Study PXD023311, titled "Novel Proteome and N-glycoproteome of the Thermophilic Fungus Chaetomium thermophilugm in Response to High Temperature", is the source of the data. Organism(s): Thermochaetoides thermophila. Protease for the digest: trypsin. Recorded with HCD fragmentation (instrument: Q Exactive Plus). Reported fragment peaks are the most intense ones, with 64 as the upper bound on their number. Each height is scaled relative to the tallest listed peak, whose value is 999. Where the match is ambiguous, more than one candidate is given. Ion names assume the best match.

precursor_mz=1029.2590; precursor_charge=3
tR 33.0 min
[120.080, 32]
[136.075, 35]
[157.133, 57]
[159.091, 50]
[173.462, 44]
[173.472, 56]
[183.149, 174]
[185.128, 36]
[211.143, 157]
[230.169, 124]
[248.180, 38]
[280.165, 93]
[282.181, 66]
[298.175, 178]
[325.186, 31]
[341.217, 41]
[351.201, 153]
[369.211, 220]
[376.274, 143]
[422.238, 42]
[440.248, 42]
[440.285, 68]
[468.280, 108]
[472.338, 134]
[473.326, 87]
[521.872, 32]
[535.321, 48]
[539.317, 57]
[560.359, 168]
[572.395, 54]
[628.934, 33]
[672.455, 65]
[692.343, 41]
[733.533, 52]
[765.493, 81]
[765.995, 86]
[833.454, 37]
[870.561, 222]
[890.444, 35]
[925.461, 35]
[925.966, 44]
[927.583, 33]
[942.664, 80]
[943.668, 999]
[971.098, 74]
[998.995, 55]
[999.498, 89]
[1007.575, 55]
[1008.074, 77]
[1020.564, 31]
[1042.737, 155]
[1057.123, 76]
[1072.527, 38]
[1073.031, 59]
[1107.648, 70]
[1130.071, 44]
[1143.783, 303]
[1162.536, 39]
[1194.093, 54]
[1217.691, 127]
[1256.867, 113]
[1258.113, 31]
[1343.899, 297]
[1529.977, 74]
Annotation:
y1 +K[TMT6plex] 376.27
y2 +K[TMT6plex] 733.53
y4 +PL 943.67
y4²⁺ 472.34
y5 +V 1042.74
y5²⁺ 521.87
y6 +T 1143.78
y6²⁺ 572.40
y7 +I 1256.87
y7²⁺ 628.93
y8 +S 1343.90
y8²⁺ 672.46
y9 +W 1529.98
y9²⁺ 765.49
y11²⁺ +PL 870.56
y12²⁺ +N 927.58
y13²⁺ +S 971.10
y15²⁺ +GD 1057.12
y16²⁺ +T 1107.65
y18²⁺ +GY 1217.69
b2 +AI 185.13
b3 +P 282.18
b6-H2O 535.32
a2 157.13
int. IP-CO 183.15
int. IP 211.14
int. PLS-H2O 280.17
int. PLS 298.18
int. NPL 325.19
int. PLSA 369.21
int. PLSAV 468.28
imm(Y) 136.08
imm(W) 159.09
cleaved tag 230.17
y9²⁺ M+1 766.00
Shortlist:
- AIPLSAVGYTGDSNPLWSITVPLK[TMT6plex]K[TMT6plex] (99%)
Mods: a TMT 6/10/11-plex tag on K24 and a TMT 6/10/11-plex tag on K25; Calculated monoisotopic mass: 3084.7629 Da; Precursor error: -2.5 ppm; Bonds covered: 16 of 24; Protein's organism: Chaetomium thermophilum